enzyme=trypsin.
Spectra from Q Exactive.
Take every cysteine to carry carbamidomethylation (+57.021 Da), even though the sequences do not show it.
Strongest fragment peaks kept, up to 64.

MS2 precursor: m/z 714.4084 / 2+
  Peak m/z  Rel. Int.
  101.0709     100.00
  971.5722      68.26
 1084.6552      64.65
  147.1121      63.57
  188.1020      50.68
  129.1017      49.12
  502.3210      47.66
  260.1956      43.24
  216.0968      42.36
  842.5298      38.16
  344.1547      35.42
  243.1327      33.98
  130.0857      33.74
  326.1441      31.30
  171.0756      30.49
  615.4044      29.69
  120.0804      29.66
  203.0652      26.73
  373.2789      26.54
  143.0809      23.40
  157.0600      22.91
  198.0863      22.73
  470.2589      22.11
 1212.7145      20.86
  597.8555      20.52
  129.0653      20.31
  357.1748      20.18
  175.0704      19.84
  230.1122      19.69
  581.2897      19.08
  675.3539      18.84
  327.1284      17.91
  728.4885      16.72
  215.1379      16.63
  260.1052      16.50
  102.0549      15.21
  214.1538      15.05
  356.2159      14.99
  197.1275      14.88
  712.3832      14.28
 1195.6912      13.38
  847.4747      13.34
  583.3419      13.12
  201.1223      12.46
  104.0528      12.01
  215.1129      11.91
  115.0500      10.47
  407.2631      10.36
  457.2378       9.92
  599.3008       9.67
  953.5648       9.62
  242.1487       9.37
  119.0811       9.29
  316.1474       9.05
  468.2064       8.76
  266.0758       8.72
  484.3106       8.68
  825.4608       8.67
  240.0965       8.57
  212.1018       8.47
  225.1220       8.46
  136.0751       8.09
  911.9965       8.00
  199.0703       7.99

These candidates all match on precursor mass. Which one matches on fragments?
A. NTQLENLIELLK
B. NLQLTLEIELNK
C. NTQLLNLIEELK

Candidate A.

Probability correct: 0.99
Explained peaks:
y1 147.1121
y2 260.1956
y3 373.2789
y4 502.3210
y5 615.4044
y6 728.4885
y7 842.5298
y8 971.5722
y9 1084.6552
y10 1212.7145
b2 216.0968
b3 344.1547
b4 457.2378
y1-H2O 129.1017
y1-NH3 130.0857
y4-H2O 484.3106
y8-H2O 953.5648
y10-NH3 1195.6912
y10-H2O(2+) 597.8555
b2-H2O 198.0863
b2-NH3 199.0703
b3-H2O 326.1441
b3-NH3 327.1284
a2 188.1020
int. TQ-H2O 212.1018
int. QL-CO 214.1538
int. LE-CO 215.1379
int. LE-H2O 225.1220
int. TQ 230.1122
int. QL 242.1487
int. LE 243.1327
int. LIE 356.2159
int. LEN 357.1748
int. LENL 470.2589
immonium Q 101.0709
immonium E 102.0549